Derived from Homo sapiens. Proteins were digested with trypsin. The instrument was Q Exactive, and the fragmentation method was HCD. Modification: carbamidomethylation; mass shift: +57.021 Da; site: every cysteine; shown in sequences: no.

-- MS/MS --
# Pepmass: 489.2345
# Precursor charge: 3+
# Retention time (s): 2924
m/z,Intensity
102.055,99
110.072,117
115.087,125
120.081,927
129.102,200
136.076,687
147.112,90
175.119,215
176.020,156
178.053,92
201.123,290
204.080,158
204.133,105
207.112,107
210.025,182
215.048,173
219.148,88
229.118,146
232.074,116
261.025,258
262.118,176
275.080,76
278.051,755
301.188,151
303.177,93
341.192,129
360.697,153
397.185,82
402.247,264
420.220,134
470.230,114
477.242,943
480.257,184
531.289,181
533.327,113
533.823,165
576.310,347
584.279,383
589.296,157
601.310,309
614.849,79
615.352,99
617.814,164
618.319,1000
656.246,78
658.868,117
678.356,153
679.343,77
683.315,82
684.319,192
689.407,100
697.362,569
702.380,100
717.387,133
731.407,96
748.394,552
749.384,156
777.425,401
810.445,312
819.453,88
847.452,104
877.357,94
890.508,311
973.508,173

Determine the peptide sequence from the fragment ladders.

The precursor ion (m/z 489.2345, charge 3+) has a neutral mass of 1464.682 Da.

From the C-terminus, the y series, with water plus one proton (19.018) as its origin:
y1 147.112: +128.094 = K
y2 204.133: +57.021 = G
y3 341.192: +137.059 = H
y4 470.230: +129.038 = E
y5 584.279: +114.049 = N
y6 697.362: +113.083 = L/I
y7 810.445: +113.083 = L/I
y8 973.508: +163.063 = Y
From the last y ion up to MH+: 492.18 = residues left unassigned

b series, reading in from the N-terminus, initial value a proton (1.007):
b2 232.074: +231.067 = possibly A + C(+57.02) (order not shown)
b? 656.246: +424.172 = residues left unassigned

Across the two ladders, b 232.074 to the complement of y 973.508: 261.11 = possibly F + N (order not shown)

Putting the steps together: (231.067 Da)(261.11 Da)YLLNEHGK. This is not a full sequence. L stands for leucine or isoleucine, which have the same mass.

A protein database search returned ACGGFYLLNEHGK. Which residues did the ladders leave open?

AC(+57.02) accounts for the 231.067 gap (calc. 231.068).
GGF accounts for the 261.11 gap (calc. 261.111).
Total: 1464.682 Da calculated, 1464.682 Da from the precursor.

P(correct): 99%
Peak annotations:
m/z 102.06: imm(E)
m/z 110.07: imm(H)
m/z 120.08: imm(F)
m/z 129.10: y1-H2O
m/z 136.08: imm(Y)
m/z 147.11: y1
m/z 204.08: a2
m/z 204.13: y2
m/z 232.07: b2
m/z 262.12: internal GGF
m/z 275.08: internal CGG
m/z 341.19: y3
m/z 470.23: y4
m/z 584.28: y5
m/z 589.30: y10(2+)
m/z 617.81: y11(2+)
m/z 656.25: b6
m/z 679.34: y6-H2O
m/z 697.36: y6
m/z 810.45: y7
m/z 973.51: y8